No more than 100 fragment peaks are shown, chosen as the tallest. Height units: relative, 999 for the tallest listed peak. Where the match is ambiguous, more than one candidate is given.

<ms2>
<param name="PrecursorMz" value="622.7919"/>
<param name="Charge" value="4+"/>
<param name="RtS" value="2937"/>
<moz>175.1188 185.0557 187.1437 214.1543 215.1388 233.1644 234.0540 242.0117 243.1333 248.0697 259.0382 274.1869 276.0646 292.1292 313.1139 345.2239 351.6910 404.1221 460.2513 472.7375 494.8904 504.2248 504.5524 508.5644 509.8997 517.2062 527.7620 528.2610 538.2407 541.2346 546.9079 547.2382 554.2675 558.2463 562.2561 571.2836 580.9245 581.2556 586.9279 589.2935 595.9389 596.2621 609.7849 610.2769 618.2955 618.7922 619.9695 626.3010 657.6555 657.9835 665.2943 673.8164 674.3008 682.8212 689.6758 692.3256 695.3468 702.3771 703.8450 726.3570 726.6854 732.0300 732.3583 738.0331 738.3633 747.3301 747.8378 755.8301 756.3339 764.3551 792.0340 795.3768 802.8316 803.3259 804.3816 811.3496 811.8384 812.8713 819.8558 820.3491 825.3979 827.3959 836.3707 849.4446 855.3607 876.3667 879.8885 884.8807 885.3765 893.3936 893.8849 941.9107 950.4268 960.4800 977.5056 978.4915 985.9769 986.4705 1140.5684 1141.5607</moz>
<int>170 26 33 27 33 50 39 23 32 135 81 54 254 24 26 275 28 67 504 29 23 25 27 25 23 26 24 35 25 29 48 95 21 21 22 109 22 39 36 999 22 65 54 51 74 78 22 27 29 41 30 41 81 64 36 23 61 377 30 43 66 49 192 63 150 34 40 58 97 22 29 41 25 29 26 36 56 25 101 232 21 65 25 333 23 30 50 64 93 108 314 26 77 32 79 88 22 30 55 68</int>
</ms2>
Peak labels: y1 +R 175.1188, y2 +V 274.1869, y3 +A 345.2239, y4 +D 460.2513, y5 +E 589.2935, y6 +L 702.3771, y6²⁺ 351.6910, y7 +F 849.4446, y8 +Q 977.5056, y9 +Y 1140.5684, y16²⁺ 985.9769, y16³⁺ 657.6555, y17³⁺ +L 695.3468, y18³⁺ +Q 738.0331, b2 +DC[Carbamidomethyl] 276.0646, b3 +Q 404.1221, b4 +L 517.2062, b11²⁺ 674.3008, b12²⁺ +Y 755.8301, b12³⁺ 504.2248, b13²⁺ +Q 819.8558, b13³⁺ 546.9079, b14²⁺ +F 893.3936, y5-H2O 571.2836, y8-NH3 960.4800, y10-NH3²⁺ 626.3010, b11-H2O²⁺ 665.2943, b13-NH3²⁺ 811.3496, b14-NH3²⁺ 884.8807, a2 248.0697, LE-CO internal 215.1388, LE internal 243.1333, QY internal 292.1292, b13³⁺ isotope 547.2382, y18³⁺ isotope 738.3633, b12²⁺ isotope 756.3339, b14-NH3²⁺ isotope 885.3765, y16²⁺ isotope 986.4705
Potential peptides:
#1 DC[Carbamidomethyl]QLNAHKDHQYQFLEDAVR with an M+1 precursor, probability 75%
#2 DC[Carbamidomethyl]QLNAHKDHQYQ[Deamidated]FLEDAVR, probability 5%
#3 DC[Carbamidomethyl]QLNAHKDHQ[Deamidated]YQFLEDAVR, probability 5%

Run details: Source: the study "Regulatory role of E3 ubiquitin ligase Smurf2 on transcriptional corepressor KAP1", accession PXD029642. The biological source of the sample is Homo sapiens. The sample: strain: HEK293T; material: cells; genotype: FLAG-KAP1 overexpression. Protease for the digest: trypsin. Recorded with HCD fragmentation (instrument: Q Exactive).